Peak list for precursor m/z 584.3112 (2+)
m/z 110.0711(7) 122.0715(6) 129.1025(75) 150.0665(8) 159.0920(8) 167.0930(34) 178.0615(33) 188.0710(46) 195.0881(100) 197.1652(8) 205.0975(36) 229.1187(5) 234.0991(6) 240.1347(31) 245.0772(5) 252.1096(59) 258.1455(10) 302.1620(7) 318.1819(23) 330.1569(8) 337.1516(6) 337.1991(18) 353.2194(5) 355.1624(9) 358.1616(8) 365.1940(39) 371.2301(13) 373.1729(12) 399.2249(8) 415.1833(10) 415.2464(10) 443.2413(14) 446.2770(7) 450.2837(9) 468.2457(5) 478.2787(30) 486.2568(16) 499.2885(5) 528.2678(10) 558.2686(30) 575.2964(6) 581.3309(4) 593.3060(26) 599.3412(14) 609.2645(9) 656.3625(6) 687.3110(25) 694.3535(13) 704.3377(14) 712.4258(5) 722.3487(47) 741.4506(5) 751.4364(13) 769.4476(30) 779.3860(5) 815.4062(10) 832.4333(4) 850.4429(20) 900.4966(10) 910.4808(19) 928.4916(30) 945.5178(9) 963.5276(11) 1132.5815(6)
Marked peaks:
mz,ion
205.0975,y1
318.1819,y2
446.2770,y3
195.0881,b2
252.1096,b3
365.1940,b4
478.2787,b5
593.3060,b6
722.3487,b7
850.4429,b8
963.5276,b9
234.0991,b3-H2O
704.3377,b7-H2O
832.4333,b8-H2O
945.5178,b9-H2O
167.0930,a2
337.1991,a4
450.2837,a5
694.3535,a7
229.1187,int. ID
240.1347,int. EK-H2O
245.0772,int. DE
258.1455,int. EK
353.2194,int. EKI-H2O
355.1624,int. DEK-H2O
358.1616,int. IDE
371.2301,int. EKI
373.1729,int. DEK
399.2249,int. GLID
486.2568,int. IDEK
110.0711,imm(H)
159.0920,imm(W)
Assignment: GHGLIDEKIW (confidence 99%)
Formula: C54H82N14O15
Error: -0.5 ppm
Share of listed intensity explained: 57%
Cleavages seen: 8 of 9
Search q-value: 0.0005
Protein: Serine carboxypeptidase ctsa-1.1 (ctsa-1.1, P52717)
Location: 211-220

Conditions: Source species: Caenorhabditis elegans. Experimental condition: strain: syp-4::ha(ie29); gfp::cosa-1(meIs8); genotype: HA-tagged SYP-4, GFP-tagged COSA-1; material: meiotic nuclei from germline; time: young adult (48 hours after L1); medium: peptone-enriched nematode growth medium with E. coli OP50; treatment: bait: anti-HA antibody (SYP-4::HA); extract: anti-HA immunoprecipitation, in-gel digestion. Digest: chymotrypsin.